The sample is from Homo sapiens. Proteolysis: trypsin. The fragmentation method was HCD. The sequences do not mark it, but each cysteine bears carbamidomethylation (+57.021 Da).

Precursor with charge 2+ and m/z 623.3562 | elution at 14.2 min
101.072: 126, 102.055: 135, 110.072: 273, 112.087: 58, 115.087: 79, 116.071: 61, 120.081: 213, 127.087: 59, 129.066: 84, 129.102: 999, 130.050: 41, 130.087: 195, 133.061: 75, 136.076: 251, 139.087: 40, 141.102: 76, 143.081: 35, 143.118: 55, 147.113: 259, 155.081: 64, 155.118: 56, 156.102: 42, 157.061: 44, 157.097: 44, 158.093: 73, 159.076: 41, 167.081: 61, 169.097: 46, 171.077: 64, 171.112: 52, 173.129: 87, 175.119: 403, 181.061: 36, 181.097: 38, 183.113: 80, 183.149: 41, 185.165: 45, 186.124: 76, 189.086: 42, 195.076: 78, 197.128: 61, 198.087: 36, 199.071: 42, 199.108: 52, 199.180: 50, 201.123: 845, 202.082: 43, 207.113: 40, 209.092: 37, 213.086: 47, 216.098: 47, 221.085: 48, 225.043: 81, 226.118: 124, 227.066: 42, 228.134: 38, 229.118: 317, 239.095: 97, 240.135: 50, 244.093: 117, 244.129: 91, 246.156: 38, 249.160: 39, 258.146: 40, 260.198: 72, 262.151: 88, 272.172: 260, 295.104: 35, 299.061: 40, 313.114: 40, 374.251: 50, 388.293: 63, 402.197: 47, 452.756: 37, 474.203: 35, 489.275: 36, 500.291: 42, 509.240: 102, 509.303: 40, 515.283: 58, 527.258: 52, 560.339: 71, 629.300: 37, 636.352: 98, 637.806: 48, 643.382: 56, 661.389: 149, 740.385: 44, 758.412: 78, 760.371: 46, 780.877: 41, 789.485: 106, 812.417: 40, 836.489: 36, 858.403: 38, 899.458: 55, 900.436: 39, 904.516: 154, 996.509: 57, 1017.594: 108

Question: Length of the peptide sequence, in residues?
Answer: Number of residues: 11.

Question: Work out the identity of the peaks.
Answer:
- 147.113: y1
- 260.198: y2
- 388.293: y3
- 560.339: y5
- 661.389: y6
- 789.485: y7
- 904.516: y8
- 452.756: y8(2+)
- 1017.594: y9
- 509.303: y9(2+)
- 229.118: b2
- 129.102: y1-H2O
- 130.087: y1-NH3
- 643.382: y6-H2O
- 500.291: y9-H2O(2+)
- 201.123: a2
- 402.197: int. DKTG

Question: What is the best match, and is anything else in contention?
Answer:
  DILDKTGDKLK, probability 0.99

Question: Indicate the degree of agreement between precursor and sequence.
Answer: theoretical_mz=623.3561; error=+0.2 ppm.

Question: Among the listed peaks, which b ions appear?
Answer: b2.

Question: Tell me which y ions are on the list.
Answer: y1, y2, y3, y5, y6, y7, y8 and y9.

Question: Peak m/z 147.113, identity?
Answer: For m/z 147.113, the assignment is y1: the last residue (K), charge 1+.